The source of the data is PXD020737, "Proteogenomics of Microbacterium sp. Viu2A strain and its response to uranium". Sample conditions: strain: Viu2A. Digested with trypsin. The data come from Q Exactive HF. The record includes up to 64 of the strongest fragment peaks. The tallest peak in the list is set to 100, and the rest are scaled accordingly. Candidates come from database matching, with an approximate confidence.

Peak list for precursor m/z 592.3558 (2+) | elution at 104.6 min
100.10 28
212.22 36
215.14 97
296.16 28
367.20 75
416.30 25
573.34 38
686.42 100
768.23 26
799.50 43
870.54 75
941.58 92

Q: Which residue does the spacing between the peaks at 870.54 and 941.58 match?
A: The gap amounts to 71.04; the matching residue is alanine (A) at residue mass 71.04.

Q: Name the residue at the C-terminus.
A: Arginine (R)

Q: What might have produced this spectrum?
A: ELAALLVEGLR, secure, 99%

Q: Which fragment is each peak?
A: 215.14 is a2 | 296.16 is b3-18 | 367.20 is b4-18 | 573.34 is y5 | 686.42 is y6 | 799.50 is y7 | 870.54 is y8 | 941.58 is y9

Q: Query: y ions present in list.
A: y5, y6, y7, y8 and y9.

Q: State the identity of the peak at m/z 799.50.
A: m/z 799.50: y7, the last 7 residues (LLVEGLR), charge 1+.

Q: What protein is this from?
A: CobQ/CobB/MinD/ParA nucleotide binding domain-containing protein (MLI01_11030, A0A4Y4B396, Microbacterium maritypicum), residues 553 to 563 (not unique: other genes encoding it, 3).